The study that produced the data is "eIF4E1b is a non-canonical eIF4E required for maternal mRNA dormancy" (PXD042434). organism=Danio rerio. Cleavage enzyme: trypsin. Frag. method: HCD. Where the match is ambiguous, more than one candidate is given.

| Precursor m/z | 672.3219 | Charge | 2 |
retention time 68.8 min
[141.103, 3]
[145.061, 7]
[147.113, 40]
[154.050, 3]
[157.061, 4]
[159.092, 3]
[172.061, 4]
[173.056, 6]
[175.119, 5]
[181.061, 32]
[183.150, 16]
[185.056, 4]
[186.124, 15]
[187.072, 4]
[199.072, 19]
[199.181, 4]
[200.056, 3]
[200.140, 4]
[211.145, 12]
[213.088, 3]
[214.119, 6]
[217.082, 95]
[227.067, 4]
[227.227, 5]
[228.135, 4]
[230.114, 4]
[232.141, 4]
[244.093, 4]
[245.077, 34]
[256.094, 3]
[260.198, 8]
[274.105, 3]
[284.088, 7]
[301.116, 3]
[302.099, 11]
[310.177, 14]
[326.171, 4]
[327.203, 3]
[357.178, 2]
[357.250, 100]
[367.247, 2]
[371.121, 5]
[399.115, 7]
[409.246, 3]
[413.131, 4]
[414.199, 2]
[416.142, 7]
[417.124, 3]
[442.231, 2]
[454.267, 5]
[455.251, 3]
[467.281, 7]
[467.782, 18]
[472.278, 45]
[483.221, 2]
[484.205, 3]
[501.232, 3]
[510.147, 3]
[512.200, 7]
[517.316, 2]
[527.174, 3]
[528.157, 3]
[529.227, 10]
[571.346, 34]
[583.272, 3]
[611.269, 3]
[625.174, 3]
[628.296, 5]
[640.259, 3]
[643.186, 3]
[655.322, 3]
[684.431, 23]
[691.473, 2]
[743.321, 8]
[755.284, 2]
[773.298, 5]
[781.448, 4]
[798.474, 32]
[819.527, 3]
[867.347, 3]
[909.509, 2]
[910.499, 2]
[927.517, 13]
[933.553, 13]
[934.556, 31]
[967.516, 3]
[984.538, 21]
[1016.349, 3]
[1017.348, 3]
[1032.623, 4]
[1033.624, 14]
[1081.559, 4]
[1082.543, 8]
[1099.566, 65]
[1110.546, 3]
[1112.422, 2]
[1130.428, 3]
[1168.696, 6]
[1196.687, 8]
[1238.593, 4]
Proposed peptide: DEN[Deamidated]GENLVDPIK - secure, 99%
Monoisotopic mass: 1342.6252 Da | Explained intensity: 66% | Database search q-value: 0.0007 | From protein: Eukaryotic translation initiation factor 4E transporter isoform X1 (eif4enif1, A0AC58JRD3) | Protein positions: 4-15 | Order not shown by the fragments: D1-E2
What each peak is: {"y(1)+": 147.113, "y(2)+": 260.198, "y(3)+": 357.250, "y(4)+": 472.278, "y(5)+": 571.346, "y(6)+": 684.431, "y(7)+": 798.474, "y(8)+": 927.517, "y(9)+": 984.538, "y(10)+": 1099.566, "b(2)+": 245.077, "b(4)+": 417.124, "b(7)+": 773.298, "y(4)-H2O+": 454.267, "y(4)-NH3+": 455.251, "y(7)-NH3+": 781.448, "y(8)-H2O+": 909.509, "y(9)-NH3+": 967.516, "y(10)-H2O+": 1081.559, "y(10)-NH3+": 1082.543, "b(2)-H2O+": 227.067, "b(4)-H2O+": 399.115, "b(5)-H2O+": 528.157, "b(6)-NH3+": 643.186, "b(7)-H2O+": 755.284, "a(2)+": 217.082, "int N[Deamidated]G-CO": 145.061, "int N[Deamidated]G": 173.056, "int PI-CO": 183.150, "int GE": 187.072, "int NL-CO": 200.140, "int PI": 211.145, "int DP": 213.088, "int NL": 228.135, "int EN": 244.093, "int EN[Deamidated]G-H2O": 284.088, "int GEN": 301.116, "int EN[Deamidated]G": 302.099, "int DPI": 326.171, "int NLV": 327.203, "int ENL": 357.178, "int GENL": 414.199, "int N[Deamidated]GEN": 416.142, "int NLVD": 442.231}